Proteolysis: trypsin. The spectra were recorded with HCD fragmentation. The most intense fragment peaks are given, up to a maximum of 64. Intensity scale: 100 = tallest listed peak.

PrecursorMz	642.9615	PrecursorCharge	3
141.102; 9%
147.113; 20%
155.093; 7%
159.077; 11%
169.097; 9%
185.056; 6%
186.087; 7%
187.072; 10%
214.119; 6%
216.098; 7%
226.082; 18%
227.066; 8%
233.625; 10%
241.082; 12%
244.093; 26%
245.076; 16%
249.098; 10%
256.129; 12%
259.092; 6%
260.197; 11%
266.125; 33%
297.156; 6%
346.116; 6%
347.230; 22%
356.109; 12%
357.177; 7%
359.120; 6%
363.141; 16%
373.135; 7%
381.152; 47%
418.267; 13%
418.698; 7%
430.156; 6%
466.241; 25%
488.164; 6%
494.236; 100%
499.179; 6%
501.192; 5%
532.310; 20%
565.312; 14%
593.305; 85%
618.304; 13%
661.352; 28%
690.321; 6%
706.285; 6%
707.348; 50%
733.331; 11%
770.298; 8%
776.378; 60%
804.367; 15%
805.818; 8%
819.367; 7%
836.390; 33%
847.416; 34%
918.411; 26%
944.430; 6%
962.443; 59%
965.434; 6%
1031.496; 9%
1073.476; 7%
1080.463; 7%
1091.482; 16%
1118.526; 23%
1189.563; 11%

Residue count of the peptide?
17 residues.

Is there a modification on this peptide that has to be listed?
None.

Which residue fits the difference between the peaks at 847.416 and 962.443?
Taking the difference yields 115.027, in agreement with aspartate (D), residue mass 115.027.

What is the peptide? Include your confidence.
HQDIVNEEDADENASIK
Estimated confidence: near certain, 99%

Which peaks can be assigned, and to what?
- y1, 147.113
- y2, 260.197
- y3, 347.230
- y4, 418.267
- y5, 532.310
- y6, 661.352
- y7, 776.378
- y8, 847.416
- y9, 962.443
- y10, 1091.482
- b2, 266.125
- b3, 381.152
- b4, 494.236
- b5, 593.305
- b5++, 297.156
- b6, 707.348
- b7, 836.390
- b7++, 418.698
- b8, 965.434
- b9, 1080.463
- y9-H2O, 944.430
- y10-H2O, 1073.476
- b2-NH3, 249.098
- b3-H2O, 363.141
- b6-NH3, 690.321
- b7-NH3, 819.367
- a4, 466.241
- a5, 565.312
- internal-AS, 159.077
- internal-NA, 186.087
- internal-DA, 187.072
- internal-VN, 214.119
- internal-QD-CO, 216.098
- internal-ED-H2O, 227.066
- internal-EE-H2O, 241.082
- internal-QD, 244.093
- internal-ED, 245.076
- internal-EE, 259.092
- internal-QDI, 357.177
- internal-DEN, 359.120
- internal-NEE, 373.135
- internal-ADEN, 430.156
- internal-NEED, 488.164

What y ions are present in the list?
y1, y2, y3, y4, y5, y6, y7, y8, y9 and y10.

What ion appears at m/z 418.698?
It is b7++ at m/z 418.698: the first 7 residues (HQDIVNE), charge 2+.

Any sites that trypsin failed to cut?
Zero missed sites.